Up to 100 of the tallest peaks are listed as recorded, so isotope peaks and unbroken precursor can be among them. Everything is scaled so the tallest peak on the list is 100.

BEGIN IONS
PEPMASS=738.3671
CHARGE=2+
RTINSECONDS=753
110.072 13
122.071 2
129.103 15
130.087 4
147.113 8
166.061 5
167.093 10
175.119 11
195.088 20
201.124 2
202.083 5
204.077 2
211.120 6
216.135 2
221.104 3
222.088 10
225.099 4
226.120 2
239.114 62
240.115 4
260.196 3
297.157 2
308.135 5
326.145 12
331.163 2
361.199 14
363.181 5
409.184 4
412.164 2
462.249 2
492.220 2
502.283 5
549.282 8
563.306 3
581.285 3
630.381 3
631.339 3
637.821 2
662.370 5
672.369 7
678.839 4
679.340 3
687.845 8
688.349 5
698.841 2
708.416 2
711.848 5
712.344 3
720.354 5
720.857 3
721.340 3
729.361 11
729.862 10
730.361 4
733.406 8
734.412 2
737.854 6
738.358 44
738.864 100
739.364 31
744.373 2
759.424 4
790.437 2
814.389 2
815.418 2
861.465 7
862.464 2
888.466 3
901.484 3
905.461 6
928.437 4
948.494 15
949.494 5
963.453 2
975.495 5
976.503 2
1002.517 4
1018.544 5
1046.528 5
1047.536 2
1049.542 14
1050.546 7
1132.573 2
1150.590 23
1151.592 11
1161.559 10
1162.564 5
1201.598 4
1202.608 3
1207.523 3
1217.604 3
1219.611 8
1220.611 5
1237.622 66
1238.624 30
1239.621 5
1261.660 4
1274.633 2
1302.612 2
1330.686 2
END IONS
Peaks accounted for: y1 +R 175.12, y3 +GM 363.18, y4 +V 462.25, y5 +S 549.28, y6 +I 662.37, y7 +A 733.41, y8 +Q 861.47, y9 +S 948.49, y10 +T 1049.54, y11 +T 1150.59, y12 +S 1237.62, y13^2 +H 687.85, b2 +TH 239.11, b3 +S 326.15, y11-H2O 1132.57, y12-H2O 1219.61, y13-H2O^2 678.84, b2-H2O 221.10, b3-H2O 308.14, b4-H2O 409.18, a2 211.12, precursor-H2O^2 729.36, internal IS 201.12, internal HS 225.10, imm(H) 110.07, b2 isotope 240.12, y13-H2O^2 isotope 679.34, y13^2 isotope 688.35, precursor-H2O^2 isotope 729.86, precursor-H2O^2 2nd isotope 730.36, y7 isotope 734.41, y8 isotope 862.46, y9 isotope 949.49, y10 isotope 1050.55, y11 isotope 1151.59, y12-H2O isotope 1220.61, y12 isotope 1238.62, y12 2nd isotope 1239.62
Suggested sequence: THSTTSQAISVGMR
Confidence: 99%
Monoisotopic mass: 1474.7198 Da
Error: -0.1 ppm
Intensity explained: 48%
Bond coverage: 12 of 13
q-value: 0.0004
Taxon: Homo sapiens

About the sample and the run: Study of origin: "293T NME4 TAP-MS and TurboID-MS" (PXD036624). Derived from Homo sapiens. Recorded for this sample: strain: HEK293T; material: cells; treatment: bait: NME4. Cleavage enzyme: trypsin. Precursors were fragmented using HCD; instrument: Q Exactive HF.